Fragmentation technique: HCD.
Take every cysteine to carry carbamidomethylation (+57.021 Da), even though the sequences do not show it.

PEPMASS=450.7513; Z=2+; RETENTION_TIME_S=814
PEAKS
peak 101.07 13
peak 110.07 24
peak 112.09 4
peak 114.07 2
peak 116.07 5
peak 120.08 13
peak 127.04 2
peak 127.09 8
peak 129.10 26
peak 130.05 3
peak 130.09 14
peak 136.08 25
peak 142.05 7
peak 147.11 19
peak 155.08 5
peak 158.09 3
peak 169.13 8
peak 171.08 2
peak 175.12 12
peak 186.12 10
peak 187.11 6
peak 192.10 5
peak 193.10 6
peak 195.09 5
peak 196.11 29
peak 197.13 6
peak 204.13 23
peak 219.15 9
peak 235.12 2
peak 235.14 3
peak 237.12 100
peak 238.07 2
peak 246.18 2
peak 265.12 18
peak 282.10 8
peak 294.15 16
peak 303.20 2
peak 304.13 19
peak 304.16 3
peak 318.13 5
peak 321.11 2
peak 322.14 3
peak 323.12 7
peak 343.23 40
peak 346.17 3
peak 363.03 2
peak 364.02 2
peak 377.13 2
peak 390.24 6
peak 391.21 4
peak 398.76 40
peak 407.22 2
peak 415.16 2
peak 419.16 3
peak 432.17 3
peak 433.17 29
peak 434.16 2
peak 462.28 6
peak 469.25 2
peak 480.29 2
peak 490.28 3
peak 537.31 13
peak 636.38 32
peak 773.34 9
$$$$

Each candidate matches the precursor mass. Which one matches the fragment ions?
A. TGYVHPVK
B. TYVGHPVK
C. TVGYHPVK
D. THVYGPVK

Candidate B. In terms of matched b and y ions, the counts are 5 for A, 7 for B, 4 for C and 3 for D.

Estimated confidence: high
Explained peaks: y1 at 147.11 | y2 at 246.18 | y3 at 343.23 | y4 at 480.29 | y5 at 537.31 | y6 at 636.38 | b2 at 265.12 | y1-H2O at 129.10 | y1-NH3 at 130.09 | y4-H2O at 462.28 | b3-H2O at 346.17 | a2 at 237.12 | int(PV-CO) at 169.13 | int(GH) at 195.09 | int(PV) at 197.13 | int(HP) at 235.12 | int(VGH) at 294.15 | int(VGHP) at 391.21 | H immonium at 110.07 | Y immonium at 136.08